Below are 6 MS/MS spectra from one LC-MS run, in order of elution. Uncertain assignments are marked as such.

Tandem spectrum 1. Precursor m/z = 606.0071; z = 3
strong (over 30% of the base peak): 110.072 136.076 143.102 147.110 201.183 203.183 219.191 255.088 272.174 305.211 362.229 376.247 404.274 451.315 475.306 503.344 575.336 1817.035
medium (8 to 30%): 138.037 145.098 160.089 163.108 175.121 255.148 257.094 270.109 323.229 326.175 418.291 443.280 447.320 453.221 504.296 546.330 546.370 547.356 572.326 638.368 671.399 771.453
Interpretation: (+304.21)-VVPGNMELVEVAPR selected as M+2
Confidence in the match: 70%
Not ruled out: none found
Interpreted peaks:
- 404.274: b1
- 305.211: cleaved tag
- 272.174: y2
- 503.344: b2
- 175.121: y1
- 771.453: b5
- 255.148: y2-NH3
- 326.175: y3-NH3

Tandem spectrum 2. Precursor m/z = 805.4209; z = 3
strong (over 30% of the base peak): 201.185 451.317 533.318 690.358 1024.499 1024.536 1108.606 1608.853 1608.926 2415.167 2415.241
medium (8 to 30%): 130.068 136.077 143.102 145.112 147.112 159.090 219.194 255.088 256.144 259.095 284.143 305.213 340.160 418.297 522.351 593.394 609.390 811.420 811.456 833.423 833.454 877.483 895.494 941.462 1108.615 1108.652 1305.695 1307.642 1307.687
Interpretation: (+304.21)-IDFDSDPWPLISDSAK(+304.21)
Confidence in the match: 70%
Not ruled out: none found
Interpreted peaks:
- 451.317: y1
- 533.318: b2
- 811.456: y5
- 418.297: b1
- 941.462: y14(2+)
- 522.351: y2
- 305.213: cleaved tag
- 159.090: immonium W
- 609.390: y3

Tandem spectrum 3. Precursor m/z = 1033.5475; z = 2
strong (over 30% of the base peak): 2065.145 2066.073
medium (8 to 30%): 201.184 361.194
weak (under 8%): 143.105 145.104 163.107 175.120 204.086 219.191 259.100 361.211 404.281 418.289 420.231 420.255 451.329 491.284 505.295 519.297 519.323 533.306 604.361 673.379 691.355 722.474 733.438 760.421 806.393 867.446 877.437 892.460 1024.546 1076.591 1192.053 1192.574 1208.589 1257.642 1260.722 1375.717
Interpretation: (+304.21)-VDGN(+0.98)DALAIYNAVQAAR
Confidence in the match: 80%
Not ruled out: none found
Interpreted peaks:
- 404.281: b1
- 806.393: b5
- 892.460: y8
- 1375.717: y13
- 1076.591: y10
- 1260.722: y12
- 691.355: b4
- 175.120: y1
- 1024.546: prec-H2O(2+)
- 877.437: b6

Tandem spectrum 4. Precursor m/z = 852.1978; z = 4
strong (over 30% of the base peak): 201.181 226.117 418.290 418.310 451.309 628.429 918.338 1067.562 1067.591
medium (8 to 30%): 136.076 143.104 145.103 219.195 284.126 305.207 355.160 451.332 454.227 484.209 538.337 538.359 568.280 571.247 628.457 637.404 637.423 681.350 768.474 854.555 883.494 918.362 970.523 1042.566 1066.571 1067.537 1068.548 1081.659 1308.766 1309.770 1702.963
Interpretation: (+304.21)-LPLPQVENLPEGAESTMDIPSN(+0.98)MVSK(+304.21)
Confidence in the match: 90%
Not ruled out: none found
Formula: C134[13C]14H245N35[15N]2O49S2 | Precursor mass error: -1.4 ppm | Cleavages seen: 10 of 25 | Species: Arachis hypogaea
Interpreted peaks:
- 418.290: b1
- 628.429: b3
- 1067.562: y7
- 484.209: int(PEGAE)
- 284.126: int(PEG)
- 637.423: y3
- 538.359: y2
- 355.160: int(PEGA)
- 970.523: y6
- 1309.770: b9+i
- 768.474: y4
- 1308.766: b9
- 1081.659: b7
- 883.494: y5

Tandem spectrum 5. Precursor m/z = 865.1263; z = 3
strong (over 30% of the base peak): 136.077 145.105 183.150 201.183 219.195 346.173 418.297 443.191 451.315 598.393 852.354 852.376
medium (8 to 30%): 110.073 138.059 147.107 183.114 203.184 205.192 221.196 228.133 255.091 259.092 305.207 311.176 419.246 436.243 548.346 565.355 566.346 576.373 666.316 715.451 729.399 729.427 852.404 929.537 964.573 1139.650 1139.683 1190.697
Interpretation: (+304.21)-MDN(+0.98)ADPVNLQNLVDIANK(+304.21)
Confidence in the match: 45%
Not ruled out: none found
Interpreted peaks:
- 451.315: y1
- 852.376: b5
- 565.355: y2
- 436.243: b1
- 1190.697: y8
- 666.316: b3

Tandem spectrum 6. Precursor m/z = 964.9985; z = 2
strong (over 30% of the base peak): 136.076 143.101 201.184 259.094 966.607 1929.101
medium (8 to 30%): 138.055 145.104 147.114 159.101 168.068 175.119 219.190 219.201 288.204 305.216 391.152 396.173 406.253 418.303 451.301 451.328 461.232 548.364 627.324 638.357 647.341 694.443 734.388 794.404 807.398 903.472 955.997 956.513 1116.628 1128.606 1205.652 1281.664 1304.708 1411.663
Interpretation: (+304.21)-TLEAAFNAEFNEIR
Confidence in the match: 65%
Not ruled out: none found
Interpreted peaks:
- 175.119: y1
- 807.398: y6
- 955.997: prec-H2O(2+)
- 288.204: y2
- 406.253: b1

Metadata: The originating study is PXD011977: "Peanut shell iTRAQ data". Species of origin: Arachis hypogaea. Recorded for this sample: run type: fraction series; material: shell; extract: high-pH reversed-phase peptide fraction; itraq channels: mixed treatment conditions. Digestion: trypsin. Instrument used: TripleTOF 5600.